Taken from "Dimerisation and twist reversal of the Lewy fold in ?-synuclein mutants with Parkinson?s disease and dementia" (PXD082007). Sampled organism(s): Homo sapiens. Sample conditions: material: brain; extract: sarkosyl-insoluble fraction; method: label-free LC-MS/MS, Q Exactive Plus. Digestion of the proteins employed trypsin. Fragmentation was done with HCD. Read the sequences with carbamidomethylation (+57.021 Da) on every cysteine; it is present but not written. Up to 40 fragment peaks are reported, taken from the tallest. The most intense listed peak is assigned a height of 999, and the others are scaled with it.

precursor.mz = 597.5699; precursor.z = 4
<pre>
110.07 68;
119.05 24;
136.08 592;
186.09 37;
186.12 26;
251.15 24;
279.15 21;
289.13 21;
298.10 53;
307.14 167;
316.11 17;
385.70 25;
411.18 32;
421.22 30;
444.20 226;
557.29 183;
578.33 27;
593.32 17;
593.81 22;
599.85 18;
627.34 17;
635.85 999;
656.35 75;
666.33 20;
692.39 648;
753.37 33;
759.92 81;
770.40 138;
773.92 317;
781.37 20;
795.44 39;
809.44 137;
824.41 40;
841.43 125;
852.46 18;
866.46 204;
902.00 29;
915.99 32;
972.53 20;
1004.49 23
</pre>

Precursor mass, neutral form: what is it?
Taking the proton mass 1.00728 off the m/z and then multiplying by 4 gives 2386.250 Da.

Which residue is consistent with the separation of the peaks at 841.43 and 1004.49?
The residue mass of tyrosine (Y) is 163.06, which matches the gap of 163.06.

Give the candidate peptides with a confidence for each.
SRNNILRTSLDLYANVIHCK (almost certain, 99%)

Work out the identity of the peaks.
110.07 [imm H] | 136.08 [imm Y] | 186.09 [internal AN] | 251.15 [internal IH] | 279.15 [y4++] | 289.13 [y2-H2O+] | 298.10 [internal HC] | 307.14 [y2+] | 385.70 [y6++] | 411.18 [internal IHC] | 421.22 [y7++] | 444.20 [y3+] | 557.29 [y4+] | 578.33 [b10++] | 593.32 [precursor-NH3++++] | 627.34 [b11-NH3++] | 635.85 [b11++] | 656.35 [y5+] | 692.39 [b12++] | 753.37 [y6-NH3+] | 770.40 [y6+] | 773.92 [b13++] | 809.44 [b14++] | 824.41 [y7-NH3+] | 841.43 [y7+] | 866.46 [b15++] | 915.99 [b16++] | 972.53 [b17++] | 1004.49 [y8+]